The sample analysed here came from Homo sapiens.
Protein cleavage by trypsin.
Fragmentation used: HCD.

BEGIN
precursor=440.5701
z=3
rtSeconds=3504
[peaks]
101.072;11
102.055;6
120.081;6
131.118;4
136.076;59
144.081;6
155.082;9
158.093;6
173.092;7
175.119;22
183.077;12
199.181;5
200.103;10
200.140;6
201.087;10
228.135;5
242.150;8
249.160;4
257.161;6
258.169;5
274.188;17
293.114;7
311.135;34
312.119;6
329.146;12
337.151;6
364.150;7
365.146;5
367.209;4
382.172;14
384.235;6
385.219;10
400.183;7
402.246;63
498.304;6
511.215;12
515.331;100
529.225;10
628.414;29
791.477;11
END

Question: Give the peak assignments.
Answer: {"y1": 175.119, "y2": 274.188, "y3": 402.246, "y4": 515.331, "y4 2+": 258.169, "y5": 628.414, "y6": 791.477, "b2": 201.087, "b3": 329.146, "b4": 400.183, "b5": 529.225, "y1-NH3": 158.093, "y2-NH3": 257.161, "y3-H2O": 384.235, "y3-NH3": 385.219, "y4-NH3": 498.304, "b2-H2O": 183.077, "b3-H2O": 311.135, "b3-NH3": 312.119, "b4-H2O": 382.172, "b5-H2O": 511.215, "a1": 102.055, "a2": 173.092, "internal AQ": 200.103, "internal QV-CO": 200.140, "internal QV": 228.135, "internal LQ": 242.150, "internal EY": 293.114, "internal AEY": 364.150, "Imm-Q": 101.072, "Imm-Y": 136.076}

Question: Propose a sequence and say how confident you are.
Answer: EAQAEYLLQVR
Chance of being right: 99%